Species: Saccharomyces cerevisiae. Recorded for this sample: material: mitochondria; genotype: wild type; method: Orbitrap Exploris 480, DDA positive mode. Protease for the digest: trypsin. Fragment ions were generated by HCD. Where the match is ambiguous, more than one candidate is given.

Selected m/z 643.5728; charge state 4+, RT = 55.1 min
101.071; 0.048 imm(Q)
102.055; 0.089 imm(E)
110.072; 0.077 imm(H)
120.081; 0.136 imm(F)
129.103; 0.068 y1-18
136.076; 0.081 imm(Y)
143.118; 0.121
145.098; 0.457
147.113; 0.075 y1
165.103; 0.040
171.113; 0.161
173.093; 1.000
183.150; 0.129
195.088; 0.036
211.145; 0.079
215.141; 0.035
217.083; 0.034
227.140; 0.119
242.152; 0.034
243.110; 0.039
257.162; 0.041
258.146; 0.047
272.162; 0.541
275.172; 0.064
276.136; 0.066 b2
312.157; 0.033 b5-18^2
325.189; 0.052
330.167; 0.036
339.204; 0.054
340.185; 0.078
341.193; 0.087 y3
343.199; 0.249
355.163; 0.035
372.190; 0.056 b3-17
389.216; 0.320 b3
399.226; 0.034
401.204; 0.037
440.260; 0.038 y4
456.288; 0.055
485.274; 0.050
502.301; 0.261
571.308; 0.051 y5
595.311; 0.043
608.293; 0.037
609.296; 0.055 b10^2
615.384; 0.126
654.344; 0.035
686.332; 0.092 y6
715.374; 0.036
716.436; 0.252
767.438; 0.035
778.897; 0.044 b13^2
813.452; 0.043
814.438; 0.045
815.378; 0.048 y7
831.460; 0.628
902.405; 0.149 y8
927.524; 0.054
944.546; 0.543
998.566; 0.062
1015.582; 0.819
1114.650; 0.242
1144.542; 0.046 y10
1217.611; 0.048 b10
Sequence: FQIHN[Deamidated]GKEYVPIEISEDMVGHK
Match confidence: 90%
Could also be: nothing close
Calculated monoisotopic mass: 2570.2475 Da | Precursor mass error: +5.7 ppm | Matched intensity: 20% | Bonds covered: 12 of 21 | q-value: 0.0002 | Residues the ladder does not order: F1-Q2, H4-V10, P11-I12, G20-H21